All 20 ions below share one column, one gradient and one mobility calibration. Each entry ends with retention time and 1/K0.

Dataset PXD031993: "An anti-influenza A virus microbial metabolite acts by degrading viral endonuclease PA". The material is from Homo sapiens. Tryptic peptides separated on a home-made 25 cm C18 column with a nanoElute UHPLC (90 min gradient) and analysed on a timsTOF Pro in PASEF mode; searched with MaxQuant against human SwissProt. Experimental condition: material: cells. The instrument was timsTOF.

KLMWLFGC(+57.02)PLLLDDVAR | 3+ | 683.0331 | 86.6 min | 0.872
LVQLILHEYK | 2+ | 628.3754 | 45.1 min | 0.993
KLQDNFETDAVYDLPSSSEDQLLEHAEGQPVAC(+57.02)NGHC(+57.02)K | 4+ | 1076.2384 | 60.5 min | 1.177
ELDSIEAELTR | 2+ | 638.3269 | 51.1 min | 0.939
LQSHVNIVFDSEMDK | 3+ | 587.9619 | 44.3 min | 0.831
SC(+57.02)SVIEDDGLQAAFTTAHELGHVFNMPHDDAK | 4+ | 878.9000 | 80.2 min | 1.025
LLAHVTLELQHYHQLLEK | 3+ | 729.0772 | 52.8 min | 1.000
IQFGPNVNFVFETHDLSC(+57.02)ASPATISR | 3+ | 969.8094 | 76.6 min | 1.054
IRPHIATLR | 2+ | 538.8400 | 14.6 min | 0.897
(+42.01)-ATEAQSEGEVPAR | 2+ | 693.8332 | 21.2 min | 0.984
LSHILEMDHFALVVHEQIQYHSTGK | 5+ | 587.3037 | 60.3 min | 0.841
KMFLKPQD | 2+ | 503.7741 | 17.0 min | 0.895
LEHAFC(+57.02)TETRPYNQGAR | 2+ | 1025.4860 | 17.6 min | 1.178
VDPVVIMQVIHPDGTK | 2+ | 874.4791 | 67.3 min | 1.173
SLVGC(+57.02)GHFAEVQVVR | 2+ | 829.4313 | 42.7 min | 1.094
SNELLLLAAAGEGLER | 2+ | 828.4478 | 79.5 min | 1.088
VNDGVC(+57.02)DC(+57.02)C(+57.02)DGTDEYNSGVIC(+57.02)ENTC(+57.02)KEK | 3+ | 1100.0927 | 29.1 min | 1.091
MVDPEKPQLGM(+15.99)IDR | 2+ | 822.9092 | 31.9 min | 1.076
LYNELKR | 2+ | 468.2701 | 11.5 min | 0.837
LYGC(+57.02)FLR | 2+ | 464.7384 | 42.9 min | 0.827